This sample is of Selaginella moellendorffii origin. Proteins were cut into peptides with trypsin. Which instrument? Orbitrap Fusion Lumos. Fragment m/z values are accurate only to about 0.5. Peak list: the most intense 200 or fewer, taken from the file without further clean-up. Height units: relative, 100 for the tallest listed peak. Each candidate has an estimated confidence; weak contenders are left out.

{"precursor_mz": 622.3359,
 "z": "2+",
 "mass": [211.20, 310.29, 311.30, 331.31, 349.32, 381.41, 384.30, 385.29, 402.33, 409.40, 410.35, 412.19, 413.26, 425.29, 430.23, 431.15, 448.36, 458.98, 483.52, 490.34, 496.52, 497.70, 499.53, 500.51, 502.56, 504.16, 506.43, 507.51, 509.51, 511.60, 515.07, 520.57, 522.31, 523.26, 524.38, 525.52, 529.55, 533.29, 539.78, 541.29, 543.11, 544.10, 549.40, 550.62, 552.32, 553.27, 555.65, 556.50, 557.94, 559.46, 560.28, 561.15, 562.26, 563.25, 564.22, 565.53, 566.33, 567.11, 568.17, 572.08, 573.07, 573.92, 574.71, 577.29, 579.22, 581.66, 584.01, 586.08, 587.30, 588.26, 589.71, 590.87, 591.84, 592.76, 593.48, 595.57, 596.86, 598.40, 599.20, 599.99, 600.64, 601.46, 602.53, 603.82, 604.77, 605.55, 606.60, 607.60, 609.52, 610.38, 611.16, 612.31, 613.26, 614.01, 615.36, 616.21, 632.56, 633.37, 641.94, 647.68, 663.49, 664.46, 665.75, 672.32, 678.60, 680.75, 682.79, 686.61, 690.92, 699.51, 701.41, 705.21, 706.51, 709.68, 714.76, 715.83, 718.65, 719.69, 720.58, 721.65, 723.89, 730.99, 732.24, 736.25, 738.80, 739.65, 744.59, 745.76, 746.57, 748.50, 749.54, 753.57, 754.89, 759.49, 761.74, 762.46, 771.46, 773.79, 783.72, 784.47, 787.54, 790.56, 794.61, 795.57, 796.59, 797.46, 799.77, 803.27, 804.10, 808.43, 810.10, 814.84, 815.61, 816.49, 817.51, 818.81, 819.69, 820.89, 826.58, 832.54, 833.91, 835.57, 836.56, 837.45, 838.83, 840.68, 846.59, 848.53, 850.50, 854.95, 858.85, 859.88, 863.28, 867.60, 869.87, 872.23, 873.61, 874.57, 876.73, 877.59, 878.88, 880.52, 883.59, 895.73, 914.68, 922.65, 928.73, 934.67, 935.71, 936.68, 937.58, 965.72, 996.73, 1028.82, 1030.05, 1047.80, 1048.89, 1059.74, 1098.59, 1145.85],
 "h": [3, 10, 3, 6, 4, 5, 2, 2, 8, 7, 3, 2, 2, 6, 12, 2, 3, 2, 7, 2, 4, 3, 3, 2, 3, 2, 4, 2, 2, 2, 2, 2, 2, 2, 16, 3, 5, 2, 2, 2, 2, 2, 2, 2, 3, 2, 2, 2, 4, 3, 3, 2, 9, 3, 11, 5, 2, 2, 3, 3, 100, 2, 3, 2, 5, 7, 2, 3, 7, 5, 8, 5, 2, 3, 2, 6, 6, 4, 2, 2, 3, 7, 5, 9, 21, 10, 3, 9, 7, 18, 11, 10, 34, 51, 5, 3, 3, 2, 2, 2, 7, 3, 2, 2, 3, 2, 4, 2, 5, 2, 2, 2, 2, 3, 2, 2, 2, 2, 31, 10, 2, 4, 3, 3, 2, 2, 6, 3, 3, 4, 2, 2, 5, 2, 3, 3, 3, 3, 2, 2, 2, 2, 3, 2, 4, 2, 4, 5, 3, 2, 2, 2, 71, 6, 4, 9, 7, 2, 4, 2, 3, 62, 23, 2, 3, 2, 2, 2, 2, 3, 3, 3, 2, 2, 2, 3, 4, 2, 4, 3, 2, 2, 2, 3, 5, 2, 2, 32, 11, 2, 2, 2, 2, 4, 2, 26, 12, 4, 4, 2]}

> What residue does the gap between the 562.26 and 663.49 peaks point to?
Spacing 101.23 -> threonine (T), residue mass 101.05.

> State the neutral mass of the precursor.
Subtract 1.00728 from the m/z and multiply the result by 2: 1242.657 Da.

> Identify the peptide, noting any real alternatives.
VPLVDGTNVSSR - 99%

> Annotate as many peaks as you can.
mz,ion
573.07,y_11(2+)
835.57,y_8
613.26,prec-H2O(2+)
934.67,y_9
720.58,y_7
1047.80,y_10
836.56,y_8 13C
524.38,b_5
1048.89,y_10 13C
935.71,y_9 13C
310.29,b_3
721.65,y_7 13C
562.26,y_5
663.49,y_6
506.43,b_5-H2O
796.59,b_8
349.32,y_3
448.36,y_4
563.25,y_5 13C
525.52,b_5 13C
895.73,b_9
797.46,b_8 13C

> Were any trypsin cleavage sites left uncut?
No missed sites.

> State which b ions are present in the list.
b3, b5, b8 and b9.

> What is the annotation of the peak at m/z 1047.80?
At m/z 1047.80 the ion is y_10, which denotes the last 10 residues (LVDGTNVSSR), charge 1+.